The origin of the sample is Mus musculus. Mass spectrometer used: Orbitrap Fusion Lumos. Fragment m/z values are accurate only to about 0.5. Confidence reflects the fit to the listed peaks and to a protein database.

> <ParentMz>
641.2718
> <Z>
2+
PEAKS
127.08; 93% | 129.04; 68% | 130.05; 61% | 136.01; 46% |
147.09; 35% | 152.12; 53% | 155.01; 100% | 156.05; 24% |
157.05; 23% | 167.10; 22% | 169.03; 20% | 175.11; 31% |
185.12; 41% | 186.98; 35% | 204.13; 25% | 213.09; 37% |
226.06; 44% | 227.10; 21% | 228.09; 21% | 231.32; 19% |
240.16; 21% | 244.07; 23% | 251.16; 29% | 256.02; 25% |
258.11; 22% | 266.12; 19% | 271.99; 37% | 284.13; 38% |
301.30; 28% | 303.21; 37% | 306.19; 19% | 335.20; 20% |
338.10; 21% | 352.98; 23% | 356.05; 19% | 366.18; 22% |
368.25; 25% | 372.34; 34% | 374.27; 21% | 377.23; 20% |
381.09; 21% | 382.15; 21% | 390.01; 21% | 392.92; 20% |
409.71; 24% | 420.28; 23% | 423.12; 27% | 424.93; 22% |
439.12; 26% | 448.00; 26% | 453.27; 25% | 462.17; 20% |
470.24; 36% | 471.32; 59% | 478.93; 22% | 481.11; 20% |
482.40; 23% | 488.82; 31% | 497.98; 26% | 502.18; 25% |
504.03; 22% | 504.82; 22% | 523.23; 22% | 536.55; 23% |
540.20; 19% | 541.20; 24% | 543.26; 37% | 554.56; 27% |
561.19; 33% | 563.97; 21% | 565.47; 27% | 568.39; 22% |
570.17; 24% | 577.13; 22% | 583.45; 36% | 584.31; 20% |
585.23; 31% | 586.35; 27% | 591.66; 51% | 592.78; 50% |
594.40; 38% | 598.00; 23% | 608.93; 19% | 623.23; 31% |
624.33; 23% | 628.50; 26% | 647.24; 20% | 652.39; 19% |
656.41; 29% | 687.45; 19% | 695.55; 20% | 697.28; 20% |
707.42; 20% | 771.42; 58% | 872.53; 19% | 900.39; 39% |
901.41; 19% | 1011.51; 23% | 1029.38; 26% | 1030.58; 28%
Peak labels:
- y1, 147.09
- y2, 204.13
- y3, 303.21
- y4, 470.24
- b2, 155.01
- b3, 284.13
- y1-H2O, 129.04
- y5-H3PO4, 471.32
- y7-H3PO4, 656.41
- y8-H3PO4, 771.42
- y9-H3PO4, 900.39
- b3-H2O, 266.12
- a2, 127.08
- y9-H3PO4 isotope, 901.41
Rank 1: GPEEDANVS[Phospho]VGK - very strong
PTMs: phosphorylation on S9
Molecular formula: C49H81N14O24P
Precursor error: +0.4 ppm
Explained intensity: 22%
Bond coverage: 6 of 11
From protein: Sodium- and chloride-dependent glycine transporter 2 (Slc6a5, Q761V0)
Residues: 129-140
Order not shown by the fragments: G1-P2, E4-V8